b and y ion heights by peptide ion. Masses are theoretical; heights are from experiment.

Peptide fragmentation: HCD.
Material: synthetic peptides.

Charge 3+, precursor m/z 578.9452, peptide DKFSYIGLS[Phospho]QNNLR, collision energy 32
175.119   29 <y1>; 244.129   40 <b2>; 288.203   21 <y2>; 377.692   6 <b6(2+)>; 391.198   33 <b3>; 402.246   36 <y3>;
478.230   18 <b4>; 491.229   3 <y8(2+)>; 516.289   100 <y4>; 547.771   5 <y9(2+)>; 641.293   97 <b5>; 644.347   37 <y5>;
754.377   31 <b6>; 811.398   55 <b7>; 924.483   5 <b8>; 981.451   18 <y8>

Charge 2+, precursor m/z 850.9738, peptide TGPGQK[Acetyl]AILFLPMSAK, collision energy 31
147.113   5 <y1>; 218.150   5 <y2>; 305.182   13 <y3>; 313.151   3 <b4>; 441.209   6 <b5>; 533.275   100 <y5>;
611.315   4 <b6>; 646.359   26 <y6>; 771.939   58 <y14(2+)>; 793.428   30 <y7>; 795.436   5 <b8>; 800.450   5 <y15(2+)>;
906.512   40 <y8>; 908.520   4 <b9>; 1019.596   31 <y9>; 1055.588   4 <b10>; 1090.633   48 <y10>; 1260.738   21 <y11>;
1445.818   5 <y13>

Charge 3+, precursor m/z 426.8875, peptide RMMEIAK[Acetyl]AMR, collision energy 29
175.119   15 <y1>; 274.155   12 <y4(2+)>; 288.149   6 <b2>; 306.159   15 <y2>; 309.673   8 <y5(2+)>; 377.197   58 <y3>;
419.189   18 <b3>; 547.302   61 <y4>; 548.232   100 <b4>; 618.339   66 <y5>; 661.316   35 <b5>; 731.423   5 <y6>;
732.353   11 <b6>

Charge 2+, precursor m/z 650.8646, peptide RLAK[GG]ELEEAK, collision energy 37
147.113   76 <y1>; 218.150   78 <y2>; 341.230   20 <b3>; 347.193   18 <y3>; 356.709   8 <b5(2+)>; 583.367   14 <b4>;
712.410   46 <b5>; 825.494   22 <b6>; 954.537   65 <b7>; 1083.579   100 <b8>; 1154.616   23 <b9>

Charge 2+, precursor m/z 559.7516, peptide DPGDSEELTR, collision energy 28
175.119   8 <y1>; 213.087   29 <b2>; 270.108   21 <b3>; 276.167   12 <y2>; 367.688   1 <y6(2+)>; 385.135   30 <b4>;
389.251   12 <y3>; 453.712   1 <y8(2+)>; 472.167   8 <b5>; 502.238   100 <y9(2+)>; 518.293   21 <y4>; 601.210   4 <b6>;
647.336   23 <y5>; 730.253   3 <b7>; 734.368   56 <y6>; 843.337   3 <b8>; 849.395   28 <y7>; 906.416   73 <y8>;
944.384   2 <b9>; 1003.469   1 <y9>

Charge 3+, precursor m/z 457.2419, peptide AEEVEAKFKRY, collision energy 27
201.087   19 <b2>; 330.130   3 <b3>; 406.742   6 <y6(2+)>; 466.277   1 <y3>; 471.264   8 <y7(2+)>; 520.798   22 <y8(2+)>;
585.319   100 <y9(2+)>; 613.346   5 <y4>; 649.841   32 <y10(2+)>; 741.441   2 <y5>; 812.478   3 <y6>; 941.520   2 <y7>

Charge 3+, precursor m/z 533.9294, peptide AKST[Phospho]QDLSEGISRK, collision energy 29
147.113   18 <y1>; 200.139   27 <b2>; 252.169   3 <y4(2+)>; 280.679   25 <y5(2+)>; 287.171   2 <b3>; 303.214   3 <y2>;
345.201   9 <y6(2+)>; 356.139   7 <b6(2+)>; 388.717   26 <y7(2+)>; 390.246   36 <y3>; 412.681   2 <b7(2+)>; 445.259   13 <y8(2+)>;
456.197   10 <b8(2+)>; 468.185   3 <b4>; 502.772   6 <y9(2+)>; 503.330   18 <y4>; 560.352   100 <y5>; 566.801   9 <y10(2+)>;
689.394   51 <y6>; 700.825   16 <y12(2+)>; 711.271   64 <b6>; 776.426   57 <y7>; 824.355   21 <b7>; 889.510   5 <y8>;
911.387   5 <b8>; 1004.537   4 <y9>; 1097.451   5 <b10>

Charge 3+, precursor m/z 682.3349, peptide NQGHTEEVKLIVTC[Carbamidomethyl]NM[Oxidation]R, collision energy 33
175.119   11 <y1>; 243.109   20 <b2>; 349.141   2 <y5(2+)>; 398.665   4 <b7(2+)>; 437.189   7 <b4>; 512.246   4 <b9(2+)>;
538.237   11 <b5>; 568.788   37 <b10(2+)>; 575.807   8 <y9(2+)>; 596.228   17 <y4>; 625.330   14 <b11(2+)>; 667.279   4 <b6>;
697.276   62 <y5>; 796.344   100 <y6>; 804.908   8 <y13(2+)>; 805.404   7 <b14(2+)>; 873.437   4 <y14(2+)>; 895.390   56 <b8>;
901.948   15 <y15(2+)>; 909.428   49 <y7>; 1022.512   27 <y8>